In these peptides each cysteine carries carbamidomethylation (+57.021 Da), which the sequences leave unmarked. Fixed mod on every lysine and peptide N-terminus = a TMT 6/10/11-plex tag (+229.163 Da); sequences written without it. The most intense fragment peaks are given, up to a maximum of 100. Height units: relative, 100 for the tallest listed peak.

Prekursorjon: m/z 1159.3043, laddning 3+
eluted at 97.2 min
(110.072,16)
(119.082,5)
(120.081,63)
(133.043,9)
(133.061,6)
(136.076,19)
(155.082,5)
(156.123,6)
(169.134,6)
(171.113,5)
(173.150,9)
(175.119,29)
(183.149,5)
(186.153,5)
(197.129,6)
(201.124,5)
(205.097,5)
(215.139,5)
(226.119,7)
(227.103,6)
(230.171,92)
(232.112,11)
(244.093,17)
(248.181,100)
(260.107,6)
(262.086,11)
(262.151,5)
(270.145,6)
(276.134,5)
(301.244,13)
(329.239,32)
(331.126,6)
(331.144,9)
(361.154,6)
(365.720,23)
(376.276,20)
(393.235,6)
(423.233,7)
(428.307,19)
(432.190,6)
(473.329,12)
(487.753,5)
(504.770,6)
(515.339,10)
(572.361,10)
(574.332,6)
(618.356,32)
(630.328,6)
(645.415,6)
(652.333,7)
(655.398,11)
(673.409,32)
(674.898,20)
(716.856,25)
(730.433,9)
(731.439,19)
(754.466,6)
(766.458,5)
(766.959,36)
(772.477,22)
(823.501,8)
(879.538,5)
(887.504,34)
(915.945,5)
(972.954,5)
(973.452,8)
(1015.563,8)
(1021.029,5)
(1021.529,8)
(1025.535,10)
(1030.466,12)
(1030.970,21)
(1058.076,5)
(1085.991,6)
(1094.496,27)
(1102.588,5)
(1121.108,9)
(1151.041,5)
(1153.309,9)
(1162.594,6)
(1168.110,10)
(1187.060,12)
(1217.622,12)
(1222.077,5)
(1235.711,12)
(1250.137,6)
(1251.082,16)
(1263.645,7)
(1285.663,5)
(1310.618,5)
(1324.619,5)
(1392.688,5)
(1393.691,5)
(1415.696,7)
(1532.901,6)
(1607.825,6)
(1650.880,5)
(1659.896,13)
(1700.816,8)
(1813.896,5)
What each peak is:
230.171 intact tag
766.959 b9++
618.356 b6++
175.119 y1+
716.856 y12++
365.720 y6++
674.898 b7++
136.076 imm Y
731.439 b8++
1235.711 b6+
730.433 y6+
1121.108 y20++
1153.309 parent-H2O+++
823.501 b10++
1700.816 y15-NH3+
652.333 y11++
423.233 y7++
393.235 b1+
1532.901 b9+
574.332 y5+
1813.896 y16-NH3+
487.753 y8++
879.538 b3+
Sequence: YKELQDIIAILGLDELSEEDRQTVAR, 0.99
Elemental formula: C147[13C]8H257N37[15N]2O50
Theoretical neutral mass: 3474.8976 Da
Share of listed intensity explained: 31%
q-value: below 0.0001
From protein: ATP synthase subunit beta (atpD, Q31KS4)
Protein positions: 388-413
Organism: Synechococcus elongatus
Measured neutral mass: 3474.891 Da
Order not shown by the fragments: K2-E3, L4-D6, L11-D14, L16-E18, Q22-A25

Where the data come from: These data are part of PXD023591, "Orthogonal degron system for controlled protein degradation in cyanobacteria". The origin of the sample is Synechococcus elongatus PCC 7942 = FACHB-805. The study installs and optimizes an orthogonal degron system for inducible, controlled protein degradation in the cyanobacterium Synechococcus elongatus PCC 7942. Proteome-wide effects were assessed by TMT-labelled quantitative proteomics comparing uninduced cultures with cultures induced for 2 h and 4 h, three replicates each, all multiplexed in one run. Conditions of this sample: strain: PCC 7942; method: TMT labelling, nanoLC-MS/MS Q Exactive HF-X, HCD DDA; mixed conditions: uninduced, 2 h induced, 4 h induced degron system (3 replicates each). Digestion was done with trypsin.